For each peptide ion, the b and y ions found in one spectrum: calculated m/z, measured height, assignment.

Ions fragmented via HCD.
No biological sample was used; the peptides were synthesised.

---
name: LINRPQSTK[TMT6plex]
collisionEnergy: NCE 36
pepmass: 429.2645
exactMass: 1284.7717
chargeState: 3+
productMz: [227.175, 376.276, 395.237, 473.288, 477.323, 530.309, 564.355, 586.851, 692.414, 789.467]
RelativeIntensity: [3, 12, 8, 4, 6, 100, 13, 49, 3, 23]
annotation: ["b2", "y1", "y5²⁺", "y6²⁺", "y2", "y7²⁺", "y3", "y8²⁺", "y4", "y5"]

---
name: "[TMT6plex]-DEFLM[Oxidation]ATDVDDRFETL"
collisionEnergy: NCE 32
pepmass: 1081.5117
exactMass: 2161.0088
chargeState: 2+
productMz: [345.197, 474.240, 621.308, 665.362, 734.392, 780.389, 827.385, 881.428, 895.416, 952.465, 965.441, 994.484, 1053.512, 1109.511, 1168.539, 1210.559, 1281.596, 1382.635]
RelativeIntensity: [53, 41, 35, 47, 41, 100, 6, 12, 6, 6, 18, 53, 12, 12, 18, 12, 24, 12]
annotation: ["b1", "b2", "b3", "y5", "b4", "y6", "b12²⁺", "b5", "y7", "b6", "b14²⁺", "y8", "b7", "y9", "b8", "y10", "y11", "b10"]

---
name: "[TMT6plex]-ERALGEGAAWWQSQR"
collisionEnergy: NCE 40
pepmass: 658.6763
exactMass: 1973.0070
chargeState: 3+
productMz: [175.119, 258.161, 293.679, 303.178, 359.213, 378.732, 390.210, 443.253, 471.764, 507.283, 515.314, 518.268, 542.801, 635.841, 699.435, 704.347, 728.880, 756.457, 885.499, 890.427, 900.455, 942.521, 961.464, 1013.558, 1032.501, 1084.595, 1089.522, 1218.565, 1270.674, 1275.587, 1388.671, 1459.708]
RelativeIntensity: [95, 26, 6, 12, 9, 10, 30, 25, 39, 55, 6, 59, 61, 36, 4, 100, 12, 7, 16, 46, 11, 20, 35, 25, 10, 53, 26, 4, 18, 14, 6, 6]
annotation: ["y1", "b2²⁺", "b3²⁺", "y2", "b1", "b5²⁺", "y3", "b6²⁺", "b7²⁺", "b8²⁺", "b2", "y4", "b9²⁺", "b10²⁺", "b4", "y5", "b11²⁺", "b5", "b6", "y6", "b14²⁺", "b7", "y7", "b8", "y8", "b9", "y9", "y10", "b10", "y11", "y12", "y13"]

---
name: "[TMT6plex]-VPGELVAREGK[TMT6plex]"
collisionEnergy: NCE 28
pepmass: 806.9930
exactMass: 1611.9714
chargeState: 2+
productMz: [329.239, 376.276, 433.297, 501.319, 562.340, 612.355, 642.877, 718.441, 725.440, 789.478, 824.508, 888.546, 895.545, 1001.630, 1180.689, 1187.695, 1284.747]
RelativeIntensity: [61, 3, 5, 4, 4, 3, 29, 1, 2, 2, 2, 2, 1, 6, 1, 4, 100]
annotation: ["b1", "y1", "y2", "y7²⁺", "y3", "b4", "y10²⁺", "y4", "b5", "y5", "b6", "y6", "b7", "y7", "b9", "y9", "y10"]

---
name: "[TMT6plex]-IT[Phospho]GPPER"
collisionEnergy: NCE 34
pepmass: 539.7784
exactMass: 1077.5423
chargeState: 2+
productMz: [175.119, 343.254, 401.214, 498.267, 524.268, 555.289, 581.290, 678.343, 904.438]
RelativeIntensity: [80, 28, 4, 25, 14, 100, 9, 3, 6]
annotation: ["y1", "b1", "y3", "y4", "b2", "y5", "b3", "b4", "b6"]